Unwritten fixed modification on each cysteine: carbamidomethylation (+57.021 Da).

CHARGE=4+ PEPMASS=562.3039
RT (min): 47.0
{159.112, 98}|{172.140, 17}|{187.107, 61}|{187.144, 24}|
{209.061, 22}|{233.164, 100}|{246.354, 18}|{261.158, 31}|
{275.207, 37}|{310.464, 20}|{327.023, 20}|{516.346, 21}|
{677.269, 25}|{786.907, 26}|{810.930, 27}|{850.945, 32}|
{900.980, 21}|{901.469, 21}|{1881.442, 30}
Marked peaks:
y2 +KK: 275.207
y4 +QI: 516.346
y13^2+: 786.907
y14^2+ +Q: 850.945
b2 +FL: 261.158
a2: 233.164
Best match: FLSVVQEGRPNLQM[Oxidation]DQIKK 90%
Modifications: oxidation on M14
Calculated mass: 2245.1889 Da
Bonds covered: 5 of 18
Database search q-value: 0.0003
Observed mass: 2245.186 Da

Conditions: The biological source of the sample is Nitrospira moscoviensis. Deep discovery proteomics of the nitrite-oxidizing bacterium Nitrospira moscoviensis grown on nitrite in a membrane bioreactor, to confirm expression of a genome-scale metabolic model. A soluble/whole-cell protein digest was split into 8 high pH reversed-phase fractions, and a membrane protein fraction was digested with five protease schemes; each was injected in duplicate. The peptides result from digestion with trypsin. Instrument = Q Exactive.